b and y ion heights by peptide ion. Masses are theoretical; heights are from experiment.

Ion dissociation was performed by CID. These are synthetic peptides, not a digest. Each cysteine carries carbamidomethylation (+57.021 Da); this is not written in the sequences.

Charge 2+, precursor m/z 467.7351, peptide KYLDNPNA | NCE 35
292.166 59 b2
301.151 411 y3
366.190 29 b6(2+)
405.250 176 b3
415.194 176 y4
423.211 999 b7(2+)
520.277 176 b4
530.221 88 y5
634.320 470 b5
643.305 59 y6
731.372 59 b6
845.415 118 b7

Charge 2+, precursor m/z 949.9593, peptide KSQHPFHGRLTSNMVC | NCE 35
481.252 140 b4
538.281 10 b9(2+)
578.305 10 b5
645.347 10 b11(2+)
688.863 20 b12(2+)
709.837 20 y12(2+)
725.373 40 b6
745.884 80 b13(2+)
778.366 80 y13(2+)
811.404 270 b14(2+)
824.364 10 y7
842.396 90 y14(2+)
860.939 999 b15(2+)
862.432 160 b7
885.912 599 y15(2+)
919.453 80 b8
980.465 20 y8
1037.487 160 y9
1075.554 30 b9
1174.546 110 y10
1188.638 30 b10
1321.614 40 y11
1418.667 460 y12
1555.726 50 y13

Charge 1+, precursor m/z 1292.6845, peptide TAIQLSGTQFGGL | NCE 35
393.213 20 y4
521.272 80 y5
527.319 50 b5
614.351 70 b6
622.320 40 y6
671.372 40 b7
679.341 100 y7
766.373 370 y8
772.420 190 b8
879.457 280 y9
900.479 370 b9
1007.516 310 y10
1047.547 999 b10
1104.568 300 b11
1120.600 230 y11
1161.590 619 b12
1191.637 10 y12

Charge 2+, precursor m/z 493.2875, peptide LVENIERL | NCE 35
213.160 330 b2
288.203 130 y2
342.202 80 b3
387.211 90 y6(2+)
417.246 400 y3
427.740 569 b7(2+)
436.745 90 y7(2+)
456.245 70 b4
530.330 80 y4
569.329 160 b5
644.373 240 y5
698.372 50 b6
773.415 999 y6
854.473 80 b7
872.484 40 y7

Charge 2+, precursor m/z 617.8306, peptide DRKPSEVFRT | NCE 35
272.135 20 b2
400.230 20 b3
423.235 10 y3
480.251 10 b8(2+)
482.267 50 y8(2+)
497.283 10 b4
522.303 70 y4
558.301 170 b9(2+)
560.317 999 y9(2+)
584.315 280 b5
713.358 60 b6
738.378 30 y6
812.426 20 b7
835.431 110 y7
959.495 20 b8
963.526 80 y8

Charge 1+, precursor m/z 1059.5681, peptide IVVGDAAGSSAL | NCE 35
484.277 15 b5
505.262 91 y6
555.314 91 b6
576.299 76 y7
626.351 303 b7
683.372 212 b8
691.326 30 y8
748.347 182 y9
770.404 439 b9
847.416 424 y10
857.436 303 b10
928.473 999 b11
946.484 15 y11

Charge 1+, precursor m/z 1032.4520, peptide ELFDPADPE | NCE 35
505.229 80 b4
528.230 160 y5
602.282 10 b5
643.257 90 y6
673.319 70 b6
788.346 999 b7
790.325 30 y7
885.399 110 b8

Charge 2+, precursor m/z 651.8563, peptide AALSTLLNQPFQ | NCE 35
256.166 22 b3
294.145 22 y2
343.198 34 b4
391.198 651 y3
444.245 45 b5
519.256 359 y4
557.329 326 b6
633.299 999 y5
670.413 303 b7
746.383 528 y6
784.456 168 b8
859.467 146 y7
912.515 707 b9
960.515 101 y8
1009.568 34 b10
1047.547 168 y9
1156.636 180 b11

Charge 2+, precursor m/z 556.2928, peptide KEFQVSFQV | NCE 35
246.145 190 y2
258.145 20 b2
360.190 20 b6(2+)
393.213 100 y3
405.213 80 b3
433.724 50 b7(2+)
480.245 589 y4
497.753 739 b8(2+)
533.272 400 b4
579.314 140 y5
632.340 999 b5
707.372 40 y6
719.372 210 b6
854.441 20 y7
866.441 320 b7
994.499 120 b8

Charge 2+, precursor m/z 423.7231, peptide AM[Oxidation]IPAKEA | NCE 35
219.098 450 y2
314.678 30 b6(2+)
332.164 450 b3
347.193 50 y3
379.199 400 b7(2+)
388.205 350 y7(2+)
418.230 30 y4
500.254 40 b5
515.282 999 y5
628.349 420 b6
757.391 100 b7
775.402 10 y7

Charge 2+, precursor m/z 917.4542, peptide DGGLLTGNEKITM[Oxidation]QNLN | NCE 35
343.161 20 b4
456.245 30 b5
488.246 30 y4
557.293 40 b6
635.282 30 y5
639.311 20 y11(2+)
673.835 10 b13(2+)
728.357 30 b8
736.329 90 y6
737.864 70 b14(2+)
746.377 40 y13(2+)
794.885 210 b15(2+)
802.919 30 y14(2+)
831.430 20 y15(2+)
849.413 30 y7
851.427 999 b16(2+)
857.400 40 b9
859.941 50 y16(2+)
977.508 40 y8
985.495 30 b10
1098.579 180 b11
1106.551 30 y9
1199.627 80 b12
1220.594 20 y10
1277.615 70 y11
1346.662 90 b13
1378.663 60 y12
1474.721 60 b14
1491.747 10 y13

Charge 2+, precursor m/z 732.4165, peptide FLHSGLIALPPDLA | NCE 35
415.219 20 y4
512.271 999 y5
625.356 60 y6
631.351 90 b12(2+)
655.356 20 b6
687.893 200 b13(2+)
696.393 30 y7
768.440 40 b7
809.477 10 y8
839.477 100 b8
952.561 959 b9
1049.614 20 b10
1261.694 10 b12